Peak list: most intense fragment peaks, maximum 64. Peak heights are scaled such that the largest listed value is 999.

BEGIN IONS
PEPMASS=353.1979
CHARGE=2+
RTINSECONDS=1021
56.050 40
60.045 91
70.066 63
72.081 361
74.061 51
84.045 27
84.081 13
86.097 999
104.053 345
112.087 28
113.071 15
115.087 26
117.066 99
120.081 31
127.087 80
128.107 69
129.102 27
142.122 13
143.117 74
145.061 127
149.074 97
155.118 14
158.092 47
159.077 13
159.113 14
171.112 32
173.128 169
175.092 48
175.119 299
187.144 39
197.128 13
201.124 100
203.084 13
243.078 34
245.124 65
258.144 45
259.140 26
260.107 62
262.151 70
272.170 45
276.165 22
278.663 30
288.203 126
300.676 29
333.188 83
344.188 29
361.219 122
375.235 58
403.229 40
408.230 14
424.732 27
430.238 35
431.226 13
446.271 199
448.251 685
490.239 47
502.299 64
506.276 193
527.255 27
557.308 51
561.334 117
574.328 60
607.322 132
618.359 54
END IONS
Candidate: SGLSVSR
Posterior probability: 99%
Calculated mass: 704.3817 Da
Mass error: -0.6 ppm
Bonds covered: 6 of 6
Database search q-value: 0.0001
Precursor neutral mass: 704.381 Da
Ion assignments: y1 175.119, y2 262.151, y3 361.219, y4 448.251, y5 561.334, y6 618.359, b2 145.061, b3 258.144, y1-NH3 158.092, y2-NH3 245.124, y4-H2O 430.238, y4-NH3 431.226, y6-H2O^2 300.676, a1 60.045, a2 117.066, internal-GL-CO 143.117, internal-GL 171.112, internal-LS-CO 173.128, internal-LS 201.124, imm V 72.081, imm L/I 86.097, imm R-NH3 112.087

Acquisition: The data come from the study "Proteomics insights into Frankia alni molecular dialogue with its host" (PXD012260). Source species: Frankia alni ACN14a. Sample details: strain: ACN14a. Digestion enzyme: trypsin. What were the spectra measured on? Q Exactive.